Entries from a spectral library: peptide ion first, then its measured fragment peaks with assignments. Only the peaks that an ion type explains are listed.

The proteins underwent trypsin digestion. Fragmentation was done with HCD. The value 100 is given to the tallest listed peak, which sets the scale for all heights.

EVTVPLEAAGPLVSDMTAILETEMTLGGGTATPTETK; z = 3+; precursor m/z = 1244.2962
[129.103,6] y(1)-H2O+
[130.086,5] y(1)-NH3+
[147.113,5] y(1)+
[201.123,5] a(2)+
[211.144,6] int. PL
[229.118,11] b(2)+
[243.135,5] int. LE
[248.159,16] y(2)+
[312.156,31] b(3)-H2O+
[330.166,20] b(3)+
[340.186,13] int. PLE
[359.194,6] y(3)-H2O+
[377.205,6] y(3)+
[411.226,33] b(4)-H2O+
[429.234,11] b(4)+
[482.258,11] int. PLEAA
[539.281,8] int. PLEAAG
[557.291,8] y(5)-H2O+
[575.304,100] y(5)+
[676.350,27] y(6)+
[747.383,11] y(7)+
[750.406,7] b(7)-H2O+
[821.449,7] b(8)-H2O+
[892.484,8] b(9)-H2O+
[905.460,19] y(9)+
[910.486,7] b(9)+
[944.461,7] y(10)-H2O+
[949.510,6] b(10)-H2O+
[962.477,30] y(10)+
[1001.498,7] y(11)-H2O+
[1002.509,7] y(20)-NH3++
[1019.502,60] y(11)+
[1132.576,19] y(12)+
[1233.628,18] y(13)+
[1364.656,12] y(14)+
[1493.731,7] y(15)+
[1710.881,5] b(17)+
[1723.821,7] y(17)+
How sure: confident, 99%

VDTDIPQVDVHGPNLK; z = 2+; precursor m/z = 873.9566
[129.102,5] y(1)-H2O+
[130.086,2] y(1)-NH3+
[147.113,4] y(1)+
[187.108,5] a(2)+
[198.123,2] int. PQ-CO
[199.071,2] int. DT-H2O
[201.123,4] int. DI-CO
[215.103,25] b(2)+
[217.082,10] int. DT
[226.119,11] int. PQ
[229.118,2] int. DI
[298.140,3] b(3)-H2O+
[314.098,4] int. DTD-H2O
[316.150,7] b(3)+
[325.187,4] int. PQV
[330.167,4] int. TDI
[332.109,14] int. DTD
[413.166,11] b(4)-H2O+
[431.177,44] b(4)+
[440.214,6] int. PQVD
[445.193,9] int. DTDI
[471.293,4] y(4)+
[516.266,11] a(5)+
[526.251,2] b(5)-H2O+
[528.315,16] y(5)+
[539.283,3] int. PQVDV
[544.261,6] b(5)+
[602.328,32] y(11)++
[648.350,3] y(6)-NH3+
[658.872,3] y(12)++
[659.368,4] y(12)++ iso1
[665.374,14] y(6)+
[676.342,9] int. PQVDVH
[764.443,11] y(7)+
[879.469,11] y(8)+
[978.538,11] y(9)+
[1088.593,3] y(10)-H2O+
[1089.573,3] y(10)-NH3+
[1106.597,5] y(10)+
[1185.639,6] y(11)-H2O+
[1186.636,7] y(11)-H2O+ iso1
[1203.649,100] y(11)+
[1316.733,2] y(12)+
[1431.767,2] y(13)+
How sure: confident, 99%